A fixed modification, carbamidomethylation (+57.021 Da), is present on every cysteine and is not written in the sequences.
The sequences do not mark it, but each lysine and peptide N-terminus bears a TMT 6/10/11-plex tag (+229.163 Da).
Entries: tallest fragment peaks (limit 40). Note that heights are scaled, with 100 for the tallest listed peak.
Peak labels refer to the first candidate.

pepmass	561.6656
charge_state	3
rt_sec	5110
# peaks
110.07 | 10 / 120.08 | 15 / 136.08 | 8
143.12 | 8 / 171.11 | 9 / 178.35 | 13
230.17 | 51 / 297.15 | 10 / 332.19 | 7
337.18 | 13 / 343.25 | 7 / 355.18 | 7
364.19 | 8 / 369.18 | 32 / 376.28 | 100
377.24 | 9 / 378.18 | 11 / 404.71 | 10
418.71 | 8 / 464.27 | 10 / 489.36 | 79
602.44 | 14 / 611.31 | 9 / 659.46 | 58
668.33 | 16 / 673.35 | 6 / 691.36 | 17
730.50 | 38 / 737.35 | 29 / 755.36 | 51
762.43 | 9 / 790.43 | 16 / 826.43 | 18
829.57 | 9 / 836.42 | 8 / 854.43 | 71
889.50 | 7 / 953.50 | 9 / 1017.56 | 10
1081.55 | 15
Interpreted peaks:
120.08  imm(F)
143.12  int. VA-CO
171.11  int. VA
230.17  intact tag
376.28  y1
377.24  b1
464.27  b2
489.36  y2
602.44  y3
611.31  b3
659.46  y4
668.33  b4
691.36  b5-CH4SO
730.50  y5
737.35  b5-H2O
755.36  b5
790.43  b6-CH4SO
826.43  a6
829.57  y6
836.42  b6-H2O
854.43  b6
889.50  b7-CH4SO
953.50  b7
1017.56  b9-CH4SO
1081.55  b9
Best match: FSM(ox)GSVVAGLLK - high
Elemental formula: C71[13C]8H133N15[15N]2O20S
Theoretical neutral mass: 1681.9843 Da
Explained intensity: 81%
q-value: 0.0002
Protein match: Complex I assembly factor ACAD9, mitochondrial (ACAD9, Q9H845)
Protein positions: 305-316
Species: Homo sapiens
Order taken from the database: none

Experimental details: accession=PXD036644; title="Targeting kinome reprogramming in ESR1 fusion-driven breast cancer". Organisms in this study: Homo sapiens and Mus musculus. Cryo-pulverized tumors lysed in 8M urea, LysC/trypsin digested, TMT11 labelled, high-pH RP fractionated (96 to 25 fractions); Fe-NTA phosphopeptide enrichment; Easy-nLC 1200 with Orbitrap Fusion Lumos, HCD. Conditions of this sample: material: patient-derived xenograft tumor; clinical group: ER-positive breast cancer; fraction: 04. Proteolysis: trypsin. The experiment used HCD for fragmentation.